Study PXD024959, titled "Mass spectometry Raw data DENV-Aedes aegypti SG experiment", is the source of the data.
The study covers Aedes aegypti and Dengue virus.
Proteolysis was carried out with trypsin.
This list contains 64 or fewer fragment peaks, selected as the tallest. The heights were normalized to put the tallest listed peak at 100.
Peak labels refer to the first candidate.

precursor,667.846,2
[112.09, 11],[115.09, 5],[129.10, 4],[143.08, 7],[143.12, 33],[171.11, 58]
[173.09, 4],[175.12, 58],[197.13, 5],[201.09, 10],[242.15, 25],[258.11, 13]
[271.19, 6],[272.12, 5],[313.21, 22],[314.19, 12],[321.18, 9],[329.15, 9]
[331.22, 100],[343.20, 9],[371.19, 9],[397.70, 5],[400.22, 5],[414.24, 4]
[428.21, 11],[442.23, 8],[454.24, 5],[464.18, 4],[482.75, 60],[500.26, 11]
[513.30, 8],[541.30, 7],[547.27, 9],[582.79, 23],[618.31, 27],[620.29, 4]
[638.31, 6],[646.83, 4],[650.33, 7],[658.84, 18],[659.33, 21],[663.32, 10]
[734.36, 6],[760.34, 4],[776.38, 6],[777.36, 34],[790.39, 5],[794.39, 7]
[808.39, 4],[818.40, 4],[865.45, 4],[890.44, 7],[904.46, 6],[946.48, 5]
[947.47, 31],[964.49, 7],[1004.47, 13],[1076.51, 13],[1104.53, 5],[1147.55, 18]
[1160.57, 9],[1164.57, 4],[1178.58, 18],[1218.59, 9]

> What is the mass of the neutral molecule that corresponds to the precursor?
The calculation (m/z − 1.00728) × 2 returns 1333.677 Da.

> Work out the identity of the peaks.
112.09: immonium R-NH3, 115.09: int AA-CO, 143.08: int AA, 143.12: a2, 171.11: b2, 173.09: int AE-CO, 175.12: y1, 201.09: int AE, 242.15: b3, 258.11: int AEG, 272.12: int AAE, 313.21: y2-H2O, 314.19: y2-NH3, 329.15: int AAEG, 331.22: y2, 343.20: a4, 371.19: b4, 397.70: y6 2+, 400.22: a5, 428.21: b5, 454.24: y7 2+, 464.18: int NYAD, 482.75: y8 2+, 500.26: y4-NH3, 513.30: a6, 541.30: b6, 547.27: y9 2+, 582.79: y10 2+, 618.31: y11 2+, 638.31: b7-NH3, 658.84: prec-H2O 2+, 659.33: prec-NH3 2+, 663.32: y5-NH3, 776.38: y6-H2O, 777.36: y6-NH3, 794.39: y6, 818.40: b8, 890.44: y7-NH3, 946.48: y8-H2O, 947.47: y8-NH3, 964.49: y8, 1004.47: b10, 1076.51: y9-NH3, 1147.55: y10-NH3, 1160.57: b11, 1164.57: y10, 1218.59: y11-NH3

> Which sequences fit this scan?
VAAEGINYADRR (confidence 99%)